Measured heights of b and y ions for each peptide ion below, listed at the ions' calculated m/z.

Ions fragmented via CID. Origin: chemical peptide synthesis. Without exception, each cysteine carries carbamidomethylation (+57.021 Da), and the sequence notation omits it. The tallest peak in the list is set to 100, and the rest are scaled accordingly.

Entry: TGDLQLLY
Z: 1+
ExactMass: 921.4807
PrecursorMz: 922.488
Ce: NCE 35
Mz: [274.103, 387.187, 515.246, 536.308, 628.330, 649.392, 741.414]
RelativeIntensity: [2, 4, 10, 2, 39, 1, 100]
assignment: ["b3", "b4", "b5", "y4", "b6", "y5", "b7"]

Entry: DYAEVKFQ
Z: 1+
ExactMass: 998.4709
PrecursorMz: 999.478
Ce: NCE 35
Mz: [350.135, 422.240, 479.177, 521.308, 578.246, 650.351, 706.341, 721.388, 853.409, 884.451]
RelativeIntensity: [6, 17, 25, 13, 48, 3, 10, 4, 100, 23]
assignment: ["b3", "y3", "b4", "y4", "b5", "y5", "b6", "y6", "b7", "y7"]

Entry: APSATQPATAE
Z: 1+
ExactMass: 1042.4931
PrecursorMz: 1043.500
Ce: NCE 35
Mz: [327.166, 428.214, 488.235, 556.273, 616.294, 653.325, 717.341, 724.362, 788.378, 825.410, 875.411, 896.447, 972.463]
RelativeIntensity: [1, 4, 73, 94, 13, 12, 7, 27, 6, 51, 9, 100, 3]
assignment: ["b4", "b5", "y5", "b6", "y6", "b7", "y7", "b8", "y8", "b9", "y9", "b10", "y10"]

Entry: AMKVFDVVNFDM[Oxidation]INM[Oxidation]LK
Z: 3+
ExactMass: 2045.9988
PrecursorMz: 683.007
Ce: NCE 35
Mz: [260.197, 261.141, 331.180, 391.201, 396.210, 407.232, 430.248, 445.744, 448.714, 502.765, 521.275, 522.249, 576.299, 577.317, 579.270, 628.804, 634.359, 692.344, 707.331, 735.852, 763.873, 781.395, 791.412, 809.386, 820.894, 858.920, 890.480, 894.412, 896.422, 922.968, 950.954, 988.488, 1004.523, 1043.490, 1151.592, 1157.533, 1266.619]
RelativeIntensity: [13, 3, 4, 6, 5, 15, 7, 7, 14, 12, 71, 72, 27, 28, 100, 42, 53, 11, 12, 6, 16, 28, 59, 9, 15, 8, 61, 33, 69, 5, 41, 2, 27, 26, 7, 28, 2]
assignment: ["y2", "y4 2+", "b3", "y6 2+", "b7 2+", "y3", "b4", "b8 2+", "y7 2+", "b9 2+", "y4", "y8 2+", "b10 2+", "b5", "y9 2+", "y10 2+", "y5", "b6", "b12 2+", "y12 2+", "b13 2+", "y6", "b7", "y13 2+", "b14 2+", "y14 2+", "b8", "b15 2+", "y7", "y15 2+", "b16 2+", "y16 2+", "b9", "y8", "b10", "y9", "b11"]

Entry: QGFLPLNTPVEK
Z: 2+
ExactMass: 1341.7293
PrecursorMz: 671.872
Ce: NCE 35
Mz: [333.156, 400.729, 446.240, 449.256, 472.277, 505.798, 543.293, 573.324, 579.332, 656.377, 687.367, 770.420, 800.451, 871.467, 897.504, 1010.588, 1157.656, 1196.631]
RelativeIntensity: [19, 2, 12, 27, 10, 5, 1, 7, 7, 1, 8, 1, 3, 2, 100, 13, 2, 2]
assignment: ["b3", "y7 2+", "b4", "y8 2+", "y4", "y9 2+", "b5", "y5", "y10 2+", "b6", "y6", "b7", "y7", "b8", "y8", "y9", "y10", "b11"]

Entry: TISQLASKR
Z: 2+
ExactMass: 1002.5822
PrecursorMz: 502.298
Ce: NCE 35
Mz: [175.119, 215.139, 302.171, 303.214, 351.716, 390.246, 395.233, 430.230, 451.775, 461.283, 543.314, 574.367, 614.351, 702.426, 789.458, 829.478]
RelativeIntensity: [5, 13, 3, 2, 2, 12, 100, 3, 8, 28, 4, 23, 1, 11, 87, 2]
assignment: ["y1", "b2", "b3", "y2", "y6 2+", "y3", "y7 2+", "b4", "y8 2+", "y4", "b5", "y5", "b6", "y6", "y7", "b8"]

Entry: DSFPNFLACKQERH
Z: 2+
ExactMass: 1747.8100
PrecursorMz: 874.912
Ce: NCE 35
Mz: [312.178, 441.220, 561.230, 569.279, 594.801, 651.822, 654.806, 697.374, 700.349, 708.299, 719.327, 773.883, 797.378, 817.399, 821.383, 857.405, 892.420, 928.442, 1041.526, 1052.451, 1180.546, 1188.594, 1302.637, 1308.604, 1399.690, 1437.647, 1593.748]
RelativeIntensity: [4, 3, 2, 8, 5, 3, 2, 7, 54, 5, 6, 19, 29, 100, 27, 48, 2, 25, 15, 2, 2, 6, 3, 1, 8, 4, 4]
assignment: ["y2", "y3", "b5", "y4", "y9 2+", "y10 2+", "b11 2+", "y5", "y11 2+", "b6", "b12 2+", "y12 2+", "b13 2+", "y13 2+", "b7", "y6", "b8", "y7", "y8", "b9", "b10", "y9", "y10", "b11", "y11", "b12", "b13"]

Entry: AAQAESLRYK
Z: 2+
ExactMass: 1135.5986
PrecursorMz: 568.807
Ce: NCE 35
Mz: [271.140, 310.176, 333.700, 342.177, 398.222, 414.222, 433.740, 466.277, 471.220, 495.754, 497.769, 533.288, 558.252, 579.361, 666.393, 671.336, 795.436, 827.437, 866.473, 990.500, 994.532]
RelativeIntensity: [30, 24, 6, 17, 6, 7, 15, 30, 13, 17, 100, 65, 13, 22, 85, 4, 83, 41, 96, 46, 9]
assignment: ["b3", "y2", "y5 2+", "b4", "y6 2+", "b8 2+", "y7 2+", "y3", "b5", "b9 2+", "y8 2+", "y9 2+", "b6", "y4", "y5", "b7", "y6", "b8", "y7", "b9", "y8"]

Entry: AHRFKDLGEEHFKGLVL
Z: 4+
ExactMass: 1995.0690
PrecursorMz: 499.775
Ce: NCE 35
Mz: [209.103, 231.170, 320.688, 378.201, 407.253, 434.743, 440.886, 463.254, 471.774, 489.909, 527.775, 529.371, 532.607, 551.615, 564.806, 589.309, 592.296, 596.665, 621.348, 622.332, 640.368, 642.351, 660.826, 676.439, 678.862, 734.360, 755.395, 798.408]
RelativeIntensity: [1, 1, 4, 3, 2, 3, 6, 3, 6, 5, 10, 3, 2, 2, 1, 13, 4, 1, 3, 100, 1, 2, 4, 3, 3, 3, 1, 2]
assignment: ["b2", "y2", "b5 2+", "b6 2+", "y7 2+", "b7 2+", "b11 3+", "b8 2+", "y8 2+", "b12 3+", "b9 2+", "y5", "b13 3+", "b14 3+", "y10 2+", "b15 3+", "b10 2+", "y15 3+", "y11 2+", "b16 3+", "b5", "y16 3+", "b11 2+", "y6", "y12 2+", "b12 2+", "b6", "b13 2+"]

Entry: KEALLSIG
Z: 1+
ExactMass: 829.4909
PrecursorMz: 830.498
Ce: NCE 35
Mz: [258.145, 329.182, 442.266, 555.350, 573.361, 642.382, 702.403, 755.466]
RelativeIntensity: [3, 2, 7, 35, 2, 24, 5, 100]
assignment: ["b2", "b3", "b4", "b5", "y6", "b6", "y7", "b7"]